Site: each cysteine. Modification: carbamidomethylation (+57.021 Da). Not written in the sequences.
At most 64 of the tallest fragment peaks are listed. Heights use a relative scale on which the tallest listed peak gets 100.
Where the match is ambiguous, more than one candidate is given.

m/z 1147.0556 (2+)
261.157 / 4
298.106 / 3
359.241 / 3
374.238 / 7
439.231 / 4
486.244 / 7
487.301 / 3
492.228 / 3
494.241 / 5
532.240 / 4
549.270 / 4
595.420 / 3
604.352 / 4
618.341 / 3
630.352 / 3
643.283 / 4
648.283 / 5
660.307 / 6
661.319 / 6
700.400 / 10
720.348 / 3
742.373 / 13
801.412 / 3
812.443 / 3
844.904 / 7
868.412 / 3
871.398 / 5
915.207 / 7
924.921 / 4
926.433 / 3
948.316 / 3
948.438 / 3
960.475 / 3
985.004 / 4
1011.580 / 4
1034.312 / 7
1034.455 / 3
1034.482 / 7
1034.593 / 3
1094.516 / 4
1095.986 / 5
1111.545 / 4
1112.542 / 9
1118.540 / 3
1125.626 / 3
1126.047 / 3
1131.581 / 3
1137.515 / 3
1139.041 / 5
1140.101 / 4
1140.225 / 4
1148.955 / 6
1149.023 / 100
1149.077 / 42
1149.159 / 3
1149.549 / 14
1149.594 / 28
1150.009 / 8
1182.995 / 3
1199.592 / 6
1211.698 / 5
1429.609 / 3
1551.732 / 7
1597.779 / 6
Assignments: 359.241 = y3+, 374.238 = b3+, 487.301 = y4+, 618.341 = y5+, 742.373 = b6+, 844.904 = y14++, 924.921 = y15++, 960.475 = b8+, 1551.732 = y13+
Possible peptides:
* LLFACHFANECAQLMQLAR - 0.90
Precursor mass error: +0.0 ppm
Share of listed intensity explained: 11%
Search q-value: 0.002

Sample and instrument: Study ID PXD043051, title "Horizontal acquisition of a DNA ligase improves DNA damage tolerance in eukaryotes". Derived from Adineta vaga. The proteins had been digested by trypsin. Instrument = timsTOF Pro.